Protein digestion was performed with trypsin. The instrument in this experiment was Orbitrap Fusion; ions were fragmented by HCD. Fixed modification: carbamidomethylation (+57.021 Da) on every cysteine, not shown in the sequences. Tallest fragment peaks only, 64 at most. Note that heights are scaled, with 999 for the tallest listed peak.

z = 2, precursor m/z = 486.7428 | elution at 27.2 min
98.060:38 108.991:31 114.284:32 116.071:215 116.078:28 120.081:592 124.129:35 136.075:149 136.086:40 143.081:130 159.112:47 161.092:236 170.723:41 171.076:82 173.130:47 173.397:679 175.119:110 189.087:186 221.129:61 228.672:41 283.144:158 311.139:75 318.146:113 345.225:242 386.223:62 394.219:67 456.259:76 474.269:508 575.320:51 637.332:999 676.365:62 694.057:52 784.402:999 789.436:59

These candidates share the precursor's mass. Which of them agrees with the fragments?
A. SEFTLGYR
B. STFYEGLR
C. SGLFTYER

B, peptide STFYEGLR.

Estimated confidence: almost certain
Peak assignments: 175.119 (y1); 345.225 (y3); 474.269 (y4); 637.332 (y5); 784.402 (y6); 189.087 (b2); 456.259 (y4-H2O); 171.076 (b2-H2O); 318.146 (b3-H2O); 161.092 (a2); 283.144 (internal-FY-CO); 311.139 (internal-FY); 120.081 (imm F); 136.075 (imm Y)